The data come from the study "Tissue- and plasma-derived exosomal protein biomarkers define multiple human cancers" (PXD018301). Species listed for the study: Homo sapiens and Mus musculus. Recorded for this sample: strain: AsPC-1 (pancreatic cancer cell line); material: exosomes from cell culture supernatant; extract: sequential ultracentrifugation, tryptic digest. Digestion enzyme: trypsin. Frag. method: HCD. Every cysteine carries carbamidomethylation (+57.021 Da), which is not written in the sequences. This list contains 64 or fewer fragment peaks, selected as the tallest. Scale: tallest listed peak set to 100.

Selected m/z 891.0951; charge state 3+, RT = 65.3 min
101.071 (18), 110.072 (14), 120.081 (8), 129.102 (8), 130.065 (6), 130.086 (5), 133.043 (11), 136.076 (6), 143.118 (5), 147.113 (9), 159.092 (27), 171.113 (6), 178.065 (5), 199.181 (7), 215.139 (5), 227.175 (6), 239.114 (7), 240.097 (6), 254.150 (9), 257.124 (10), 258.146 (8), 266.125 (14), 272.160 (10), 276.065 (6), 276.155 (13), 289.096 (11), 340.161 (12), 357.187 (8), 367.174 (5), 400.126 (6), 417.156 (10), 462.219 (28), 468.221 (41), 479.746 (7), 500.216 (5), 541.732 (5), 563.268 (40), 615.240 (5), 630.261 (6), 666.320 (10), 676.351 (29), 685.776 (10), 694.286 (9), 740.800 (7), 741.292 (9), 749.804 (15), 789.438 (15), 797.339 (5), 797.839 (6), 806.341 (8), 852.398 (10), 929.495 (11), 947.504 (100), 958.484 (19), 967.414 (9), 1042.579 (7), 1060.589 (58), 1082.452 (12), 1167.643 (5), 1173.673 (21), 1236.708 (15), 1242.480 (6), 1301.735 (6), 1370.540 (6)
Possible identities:
1) TTHQPTWDDCQQLLGTLLTGEEK, 0.99
Modified residues: only the fixed ones
Error: +1.5 ppm
Explained intensity: 86%
Measured neutral mass: 2670.263 Da
Annotation:
101.071 18 imm Q
110.072 14 imm H
120.081 8 unknown
129.102 8 y1-H2O
130.065 6 unknown
130.086 5 y1-NH3
133.043 11 imm C(cam)
136.076 6 unknown
143.118 5 LG-CO internal
147.113 9 y1
159.092 27 imm W
171.113 6 LG internal
178.065 5 unknown
199.181 7 LL-CO internal
215.139 5 TL internal
227.175 6 LL internal
239.114 7 TH internal
240.097 6 unknown
254.150 9 LGT-H2O internal
257.124 10 QQ internal
258.146 8 y2-H2O
266.125 14 HQ internal
272.160 10 LGT internal
276.065 6 DC internal
276.155 13 y2
289.096 11 CQ internal
340.161 12 b3
357.187 8 unknown
367.174 5 THQ internal
400.126 6 unknown
417.156 10 CQQ internal
462.219 28 y4
468.221 41 b4
479.746 7 unknown
500.216 5 PTWD internal
541.732 5 b9(2+)
563.268 40 y5
615.240 5 PTWDD internal
630.261 6 unknown
666.320 10 b6
676.351 29 y6
685.776 10 b11(2+)
694.286 9 unknown
740.800 7 b12-H2O(2+)
741.292 9 b12-NH3(2+)
749.804 15 b12(2+)
789.438 15 y7
797.339 5 b13-H2O(2+)
797.839 6 b13-NH3(2+)
806.341 8 b13(2+)
852.398 10 b7
929.495 11 y9-H2O
947.504 100 y9
958.484 19 unknown
967.414 9 unknown
1042.579 7 y10-H2O
1060.589 58 y10
1082.452 12 b9
1167.643 5 unknown
1173.673 21 y11
1236.708 15 unknown
1242.480 6 b10
1301.735 6 y12
1370.540 6 b11